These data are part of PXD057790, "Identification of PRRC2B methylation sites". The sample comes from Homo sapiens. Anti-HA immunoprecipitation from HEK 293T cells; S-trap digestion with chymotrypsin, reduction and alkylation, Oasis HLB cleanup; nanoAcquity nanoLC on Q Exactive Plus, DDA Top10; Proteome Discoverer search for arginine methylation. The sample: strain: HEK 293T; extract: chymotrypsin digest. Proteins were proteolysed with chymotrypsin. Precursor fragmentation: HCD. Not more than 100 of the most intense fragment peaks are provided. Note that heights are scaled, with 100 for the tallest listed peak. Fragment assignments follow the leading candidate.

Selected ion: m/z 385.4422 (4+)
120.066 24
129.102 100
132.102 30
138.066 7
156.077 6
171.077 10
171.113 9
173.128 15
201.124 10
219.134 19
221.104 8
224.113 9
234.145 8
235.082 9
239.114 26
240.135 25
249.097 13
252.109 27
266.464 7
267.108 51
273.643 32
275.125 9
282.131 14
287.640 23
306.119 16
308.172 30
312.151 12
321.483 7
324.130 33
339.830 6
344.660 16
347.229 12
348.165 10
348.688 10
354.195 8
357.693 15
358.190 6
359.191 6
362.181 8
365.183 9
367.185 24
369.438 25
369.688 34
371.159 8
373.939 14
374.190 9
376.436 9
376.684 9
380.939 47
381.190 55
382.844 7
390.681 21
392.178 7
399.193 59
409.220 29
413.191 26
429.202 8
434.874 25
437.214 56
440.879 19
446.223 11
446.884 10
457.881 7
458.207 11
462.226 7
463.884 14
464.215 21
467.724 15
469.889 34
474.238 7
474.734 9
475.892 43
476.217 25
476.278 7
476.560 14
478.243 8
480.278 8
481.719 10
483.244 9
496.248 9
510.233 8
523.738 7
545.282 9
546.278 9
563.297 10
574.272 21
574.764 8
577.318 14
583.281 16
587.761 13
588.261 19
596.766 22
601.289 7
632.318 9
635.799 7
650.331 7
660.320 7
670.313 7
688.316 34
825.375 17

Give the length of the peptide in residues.
The peptide has 13 residues.

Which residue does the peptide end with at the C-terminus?
Leucine or isoleucine (L/I)

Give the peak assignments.
132.102 y1 +L; 219.134 y2 +S; 347.229 y3 +K; 577.318 y5 +TE; 357.693 y6(2+) +H; 483.244 y8(2+) +NH; 267.108 b2 +HE; 324.130 b3 +G; 437.214 b4 +L; 574.272 b5 +H; 287.640 b5(2+); 688.316 b6 +N; 344.660 b6(2+); 825.375 b7 +H; 413.191 b7(2+); 481.719 b8(2+) +H; 321.483 b8(3+); 596.766 b10(2+) +TE; 440.879 b11(3+) +K; 469.889 b12(3+) +S; 201.124 y2-H2O; 348.688 y6-H2O(2+); 474.238 y8-H2O(2+); 474.734 y8-NH3(2+); 249.097 b2-H2O; 306.119 b3-H2O; 587.761 b10-H2O(2+); 239.114 a2; 409.220 a4; 546.278 a5; 660.320 a6; 380.939 parent-H2O(4+); 381.190 parent-NH3(4+); 171.113 int GL; 224.113 int HN-CO; 252.109 int HN; 275.125 int HH; 308.172 int GLH; 359.191 int TEK; 446.223 int TEKS; 496.248 int HTEK; 588.261 b10-H2O(2+) 13C

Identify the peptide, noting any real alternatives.
HEGLHNHHTEKSL - 0.99

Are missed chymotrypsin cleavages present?
1, located after L4.